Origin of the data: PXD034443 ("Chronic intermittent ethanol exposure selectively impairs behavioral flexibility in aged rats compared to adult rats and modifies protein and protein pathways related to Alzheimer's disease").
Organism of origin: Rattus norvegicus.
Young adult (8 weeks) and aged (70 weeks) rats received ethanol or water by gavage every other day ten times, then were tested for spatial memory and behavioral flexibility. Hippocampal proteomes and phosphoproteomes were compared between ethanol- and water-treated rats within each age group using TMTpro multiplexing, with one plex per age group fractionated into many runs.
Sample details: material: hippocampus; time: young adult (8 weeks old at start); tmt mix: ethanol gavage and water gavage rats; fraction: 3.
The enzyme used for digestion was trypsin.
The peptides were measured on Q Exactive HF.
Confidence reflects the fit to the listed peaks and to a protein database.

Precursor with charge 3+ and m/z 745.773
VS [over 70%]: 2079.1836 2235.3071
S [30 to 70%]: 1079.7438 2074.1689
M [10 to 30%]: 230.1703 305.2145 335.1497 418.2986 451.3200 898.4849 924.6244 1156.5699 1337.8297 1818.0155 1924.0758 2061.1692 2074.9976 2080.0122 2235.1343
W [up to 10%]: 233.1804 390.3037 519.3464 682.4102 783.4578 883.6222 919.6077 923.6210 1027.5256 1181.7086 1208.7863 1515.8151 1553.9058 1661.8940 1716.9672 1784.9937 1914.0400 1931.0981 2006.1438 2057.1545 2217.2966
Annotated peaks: y1 at 451.3200, y2 at 883.6222, y4 at 1079.7438, y5 at 1208.7863, y6 at 1337.8297, y8 at 1553.9058, y9 at 1716.9672, y10 at 1818.0155, b1 at 418.2986, b2 at 519.3464, b3 at 682.4102, b4 at 783.4578, b5 at 898.4849, b6 at 1027.5256, b7 at 1156.5699, b10 at 1784.9937, a1 at 390.3037, prec at 2235.3071, cleaved tag at 305.2145
Plausible peptides:
- [TMTpro]-ITYTDEEPVK[TMTpro]K[TMTpro] (confidence 99%)
Modifications: a TMTpro tag on the N-terminus, a TMTpro tag on K10 and a TMTpro tag on K11
Matched intensity: 48%
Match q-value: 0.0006
Precursor neutral mass: 2234.297 Da
Order not fixed by the main ion series: P8-V9